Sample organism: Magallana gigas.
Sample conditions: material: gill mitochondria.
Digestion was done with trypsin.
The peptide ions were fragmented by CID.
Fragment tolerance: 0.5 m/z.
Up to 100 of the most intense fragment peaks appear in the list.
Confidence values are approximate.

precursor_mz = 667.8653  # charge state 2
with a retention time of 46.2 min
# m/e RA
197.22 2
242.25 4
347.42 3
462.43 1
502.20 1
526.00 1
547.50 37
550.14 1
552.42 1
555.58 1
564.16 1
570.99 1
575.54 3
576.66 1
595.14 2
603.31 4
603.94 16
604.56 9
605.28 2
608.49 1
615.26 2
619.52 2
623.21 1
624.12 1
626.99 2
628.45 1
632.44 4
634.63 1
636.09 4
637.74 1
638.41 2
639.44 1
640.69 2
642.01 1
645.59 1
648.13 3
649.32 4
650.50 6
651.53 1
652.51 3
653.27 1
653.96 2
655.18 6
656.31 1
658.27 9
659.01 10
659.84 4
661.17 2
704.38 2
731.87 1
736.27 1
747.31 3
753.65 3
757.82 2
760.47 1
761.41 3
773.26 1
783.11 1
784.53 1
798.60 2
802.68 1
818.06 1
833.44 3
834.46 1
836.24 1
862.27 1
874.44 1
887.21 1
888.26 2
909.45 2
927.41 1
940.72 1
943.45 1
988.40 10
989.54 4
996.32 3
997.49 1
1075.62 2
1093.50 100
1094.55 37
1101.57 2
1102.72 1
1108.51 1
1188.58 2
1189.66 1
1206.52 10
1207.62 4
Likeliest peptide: KIPYEEIDLSK [confident, 99%]
Mass error: +2.3 ppm
Share of listed intensity explained: 64%
Bond coverage: 6 of 10
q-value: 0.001
Neutral mass: 1333.716 Da
Order not fixed by the main ion series: E6-D8, L9-K11
Ion assignments:
242.25 b2
347.42 y3
547.50 y9++
603.31 a5
603.94 y10++
659.01 p-H2O++
704.38 y6
833.44 y7
834.46 y7 isotope
988.40 b8
989.54 b8 isotope
996.32 y8
997.49 y8 isotope
1075.62 y9-H2O
1093.50 y9
1094.55 y9 isotope
1206.52 y10
1207.62 y10 isotope